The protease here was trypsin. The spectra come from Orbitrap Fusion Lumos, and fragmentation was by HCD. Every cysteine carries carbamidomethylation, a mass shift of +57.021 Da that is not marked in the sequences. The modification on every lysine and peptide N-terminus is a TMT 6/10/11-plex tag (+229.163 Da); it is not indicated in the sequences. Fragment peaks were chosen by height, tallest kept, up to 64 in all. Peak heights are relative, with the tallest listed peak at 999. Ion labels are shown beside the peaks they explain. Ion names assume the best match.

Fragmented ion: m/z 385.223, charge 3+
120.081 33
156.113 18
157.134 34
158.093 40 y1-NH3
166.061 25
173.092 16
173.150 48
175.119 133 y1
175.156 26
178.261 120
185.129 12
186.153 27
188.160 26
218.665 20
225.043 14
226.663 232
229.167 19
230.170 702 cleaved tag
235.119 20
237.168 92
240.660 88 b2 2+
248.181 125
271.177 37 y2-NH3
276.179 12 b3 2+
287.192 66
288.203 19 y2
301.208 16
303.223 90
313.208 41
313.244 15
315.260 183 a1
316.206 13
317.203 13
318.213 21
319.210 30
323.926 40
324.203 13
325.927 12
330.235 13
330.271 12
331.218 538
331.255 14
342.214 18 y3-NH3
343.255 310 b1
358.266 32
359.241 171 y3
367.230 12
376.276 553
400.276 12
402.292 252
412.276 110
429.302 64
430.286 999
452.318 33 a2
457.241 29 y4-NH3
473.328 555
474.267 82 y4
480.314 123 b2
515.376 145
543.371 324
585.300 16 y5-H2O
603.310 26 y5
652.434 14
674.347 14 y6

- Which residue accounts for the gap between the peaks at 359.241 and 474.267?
  Gap: 115.026 | Match: asparagine (N) with deamidation | Residue mass: 115.027

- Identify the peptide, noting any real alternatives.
  IHAEN[Deamidated]AIR (confidence 99%)